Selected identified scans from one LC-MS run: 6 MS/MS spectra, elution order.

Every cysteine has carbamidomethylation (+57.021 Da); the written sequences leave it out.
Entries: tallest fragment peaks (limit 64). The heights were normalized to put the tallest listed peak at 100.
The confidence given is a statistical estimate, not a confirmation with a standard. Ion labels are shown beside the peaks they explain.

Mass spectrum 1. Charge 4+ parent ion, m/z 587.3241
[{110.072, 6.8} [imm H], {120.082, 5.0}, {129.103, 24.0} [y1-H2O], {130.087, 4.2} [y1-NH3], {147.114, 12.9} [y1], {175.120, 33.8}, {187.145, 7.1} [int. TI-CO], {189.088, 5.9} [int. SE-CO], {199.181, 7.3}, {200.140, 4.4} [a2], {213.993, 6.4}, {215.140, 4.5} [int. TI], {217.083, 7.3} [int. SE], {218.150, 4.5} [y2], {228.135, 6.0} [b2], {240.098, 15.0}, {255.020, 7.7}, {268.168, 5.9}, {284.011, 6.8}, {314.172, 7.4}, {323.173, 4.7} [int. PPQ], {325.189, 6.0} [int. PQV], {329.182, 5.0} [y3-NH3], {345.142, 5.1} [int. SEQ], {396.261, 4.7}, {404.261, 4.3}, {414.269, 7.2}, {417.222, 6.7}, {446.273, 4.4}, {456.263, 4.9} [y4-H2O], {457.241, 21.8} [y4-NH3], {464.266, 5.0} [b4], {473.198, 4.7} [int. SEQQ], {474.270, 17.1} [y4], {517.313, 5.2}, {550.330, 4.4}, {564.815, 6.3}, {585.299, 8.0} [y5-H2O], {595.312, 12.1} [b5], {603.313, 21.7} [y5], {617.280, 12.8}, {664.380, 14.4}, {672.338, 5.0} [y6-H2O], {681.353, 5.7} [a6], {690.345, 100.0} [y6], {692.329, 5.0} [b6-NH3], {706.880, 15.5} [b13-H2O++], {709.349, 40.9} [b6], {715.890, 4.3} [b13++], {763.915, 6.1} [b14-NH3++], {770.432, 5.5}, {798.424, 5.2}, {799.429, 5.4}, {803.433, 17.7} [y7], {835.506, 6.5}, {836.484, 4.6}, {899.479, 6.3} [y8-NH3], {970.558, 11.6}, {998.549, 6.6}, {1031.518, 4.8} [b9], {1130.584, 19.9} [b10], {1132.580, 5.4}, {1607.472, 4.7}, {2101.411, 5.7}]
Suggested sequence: LNVHMNPPQVKATIISEQQAK
Reliability: secure, 99%

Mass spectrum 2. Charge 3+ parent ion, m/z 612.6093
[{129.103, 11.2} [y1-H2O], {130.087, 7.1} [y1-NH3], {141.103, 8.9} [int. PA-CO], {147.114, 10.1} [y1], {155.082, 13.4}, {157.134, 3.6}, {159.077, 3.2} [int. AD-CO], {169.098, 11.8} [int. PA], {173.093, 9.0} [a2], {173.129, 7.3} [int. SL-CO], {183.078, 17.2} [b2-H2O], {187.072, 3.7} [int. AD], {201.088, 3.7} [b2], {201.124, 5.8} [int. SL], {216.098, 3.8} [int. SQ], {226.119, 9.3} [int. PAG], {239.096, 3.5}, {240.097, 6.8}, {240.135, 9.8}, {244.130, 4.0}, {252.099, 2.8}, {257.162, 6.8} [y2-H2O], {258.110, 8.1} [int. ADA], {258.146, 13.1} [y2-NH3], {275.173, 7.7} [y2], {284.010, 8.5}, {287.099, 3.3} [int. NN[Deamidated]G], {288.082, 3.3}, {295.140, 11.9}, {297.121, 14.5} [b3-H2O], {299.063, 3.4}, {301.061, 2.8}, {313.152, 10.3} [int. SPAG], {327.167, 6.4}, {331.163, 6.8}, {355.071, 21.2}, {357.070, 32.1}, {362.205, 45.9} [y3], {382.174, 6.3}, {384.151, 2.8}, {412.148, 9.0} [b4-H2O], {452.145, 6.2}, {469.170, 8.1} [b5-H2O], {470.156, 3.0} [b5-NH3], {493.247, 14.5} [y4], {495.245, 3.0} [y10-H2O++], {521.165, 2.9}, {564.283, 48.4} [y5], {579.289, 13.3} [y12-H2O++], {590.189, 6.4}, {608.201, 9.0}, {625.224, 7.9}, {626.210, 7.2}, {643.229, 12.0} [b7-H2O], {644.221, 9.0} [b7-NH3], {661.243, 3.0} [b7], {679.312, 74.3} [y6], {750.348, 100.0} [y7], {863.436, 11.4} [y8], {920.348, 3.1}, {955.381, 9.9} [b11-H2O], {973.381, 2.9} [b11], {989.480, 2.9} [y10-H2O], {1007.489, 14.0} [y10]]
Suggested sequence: EANN[Deamidated]GSSPAGSLADAMSQK
Reliability: probable, 95%

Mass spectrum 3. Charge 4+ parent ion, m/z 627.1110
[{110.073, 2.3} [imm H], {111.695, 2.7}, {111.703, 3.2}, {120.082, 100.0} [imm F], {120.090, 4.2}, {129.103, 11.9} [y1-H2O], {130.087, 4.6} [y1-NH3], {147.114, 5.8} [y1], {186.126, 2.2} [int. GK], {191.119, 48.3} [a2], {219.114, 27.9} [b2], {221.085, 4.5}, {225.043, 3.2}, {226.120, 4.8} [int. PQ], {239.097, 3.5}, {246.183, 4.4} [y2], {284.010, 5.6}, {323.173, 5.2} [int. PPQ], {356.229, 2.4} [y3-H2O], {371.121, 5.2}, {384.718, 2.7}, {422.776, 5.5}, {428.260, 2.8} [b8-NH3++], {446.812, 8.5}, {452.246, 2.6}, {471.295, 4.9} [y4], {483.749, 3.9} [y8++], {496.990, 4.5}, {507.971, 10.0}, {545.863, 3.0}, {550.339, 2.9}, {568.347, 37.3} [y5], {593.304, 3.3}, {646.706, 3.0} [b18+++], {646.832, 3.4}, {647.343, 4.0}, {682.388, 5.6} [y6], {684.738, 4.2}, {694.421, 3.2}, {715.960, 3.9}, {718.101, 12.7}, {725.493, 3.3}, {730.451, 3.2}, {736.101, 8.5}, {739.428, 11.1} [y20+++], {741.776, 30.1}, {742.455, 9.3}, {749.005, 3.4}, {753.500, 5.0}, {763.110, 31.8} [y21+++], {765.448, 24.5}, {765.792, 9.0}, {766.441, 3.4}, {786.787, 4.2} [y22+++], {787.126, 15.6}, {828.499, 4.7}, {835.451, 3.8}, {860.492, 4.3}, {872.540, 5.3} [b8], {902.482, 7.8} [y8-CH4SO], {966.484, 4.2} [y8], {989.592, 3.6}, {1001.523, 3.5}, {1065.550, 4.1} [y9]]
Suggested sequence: FAATVRLLVGGKLNVHM[Oxidation]NPPQVK
Reliability: secure, 99%

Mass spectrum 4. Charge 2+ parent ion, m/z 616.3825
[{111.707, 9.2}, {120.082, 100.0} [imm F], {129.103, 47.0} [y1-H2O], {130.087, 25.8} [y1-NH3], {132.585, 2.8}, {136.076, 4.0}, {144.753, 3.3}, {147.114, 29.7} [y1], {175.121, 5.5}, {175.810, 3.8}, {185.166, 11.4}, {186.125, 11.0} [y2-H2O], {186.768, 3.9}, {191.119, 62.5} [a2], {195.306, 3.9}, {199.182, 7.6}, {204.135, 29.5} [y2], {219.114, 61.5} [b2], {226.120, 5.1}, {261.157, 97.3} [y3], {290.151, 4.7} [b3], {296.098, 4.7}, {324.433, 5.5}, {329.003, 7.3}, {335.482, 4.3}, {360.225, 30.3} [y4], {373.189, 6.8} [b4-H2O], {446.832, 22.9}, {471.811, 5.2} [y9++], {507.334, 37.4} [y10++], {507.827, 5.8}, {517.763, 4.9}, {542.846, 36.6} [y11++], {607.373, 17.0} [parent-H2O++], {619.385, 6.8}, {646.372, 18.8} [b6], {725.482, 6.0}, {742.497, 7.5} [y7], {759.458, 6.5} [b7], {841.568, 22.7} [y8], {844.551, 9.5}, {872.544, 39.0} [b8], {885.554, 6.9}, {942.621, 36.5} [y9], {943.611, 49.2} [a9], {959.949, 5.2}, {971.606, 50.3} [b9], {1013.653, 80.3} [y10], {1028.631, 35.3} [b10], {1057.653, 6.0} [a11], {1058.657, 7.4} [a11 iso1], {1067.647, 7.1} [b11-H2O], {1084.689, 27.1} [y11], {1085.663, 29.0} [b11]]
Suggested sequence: FAATVRLLVGGK
Reliability: secure, 99%

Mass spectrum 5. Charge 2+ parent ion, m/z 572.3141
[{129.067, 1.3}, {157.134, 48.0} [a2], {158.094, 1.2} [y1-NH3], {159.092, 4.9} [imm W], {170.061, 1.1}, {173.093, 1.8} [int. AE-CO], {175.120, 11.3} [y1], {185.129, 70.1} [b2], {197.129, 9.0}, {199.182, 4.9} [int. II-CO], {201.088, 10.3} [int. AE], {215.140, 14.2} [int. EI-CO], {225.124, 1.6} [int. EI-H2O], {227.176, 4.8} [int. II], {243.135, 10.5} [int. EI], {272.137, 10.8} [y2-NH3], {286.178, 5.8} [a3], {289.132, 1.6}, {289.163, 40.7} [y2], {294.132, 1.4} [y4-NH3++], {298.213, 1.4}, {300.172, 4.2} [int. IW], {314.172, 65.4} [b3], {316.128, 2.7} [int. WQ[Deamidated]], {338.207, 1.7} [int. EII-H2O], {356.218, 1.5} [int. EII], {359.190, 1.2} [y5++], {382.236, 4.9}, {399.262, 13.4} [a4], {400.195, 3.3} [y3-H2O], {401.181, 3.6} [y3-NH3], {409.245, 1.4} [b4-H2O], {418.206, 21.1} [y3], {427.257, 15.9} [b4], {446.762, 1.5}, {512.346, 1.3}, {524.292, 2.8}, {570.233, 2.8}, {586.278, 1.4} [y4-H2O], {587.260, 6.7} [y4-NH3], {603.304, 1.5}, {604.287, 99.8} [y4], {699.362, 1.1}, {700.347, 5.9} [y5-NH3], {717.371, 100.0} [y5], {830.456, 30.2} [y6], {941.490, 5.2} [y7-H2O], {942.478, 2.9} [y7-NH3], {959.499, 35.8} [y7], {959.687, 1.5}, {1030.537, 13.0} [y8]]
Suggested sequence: LAEIIWQ[Deamidated]NR
Reliability: secure, 99%

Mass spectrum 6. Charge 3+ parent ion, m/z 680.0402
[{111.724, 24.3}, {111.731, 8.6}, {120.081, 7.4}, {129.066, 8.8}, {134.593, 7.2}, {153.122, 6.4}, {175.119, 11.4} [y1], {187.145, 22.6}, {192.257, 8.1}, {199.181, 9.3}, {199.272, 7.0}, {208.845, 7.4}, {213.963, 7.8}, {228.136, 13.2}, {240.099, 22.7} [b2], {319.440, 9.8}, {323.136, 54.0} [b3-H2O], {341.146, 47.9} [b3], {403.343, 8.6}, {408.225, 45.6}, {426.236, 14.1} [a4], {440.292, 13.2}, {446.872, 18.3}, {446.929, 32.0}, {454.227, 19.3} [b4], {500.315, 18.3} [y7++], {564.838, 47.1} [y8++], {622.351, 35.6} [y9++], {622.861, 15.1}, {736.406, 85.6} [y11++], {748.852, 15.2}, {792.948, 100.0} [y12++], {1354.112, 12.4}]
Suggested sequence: [Gln->pyro-Glu]-QQTIILDDELIQWKRR
Reliability: probable, 90%

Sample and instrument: The sample under study is from Homo sapiens. Proteins were cut into peptides with trypsin. For these spectra the fragmentation method was HCD.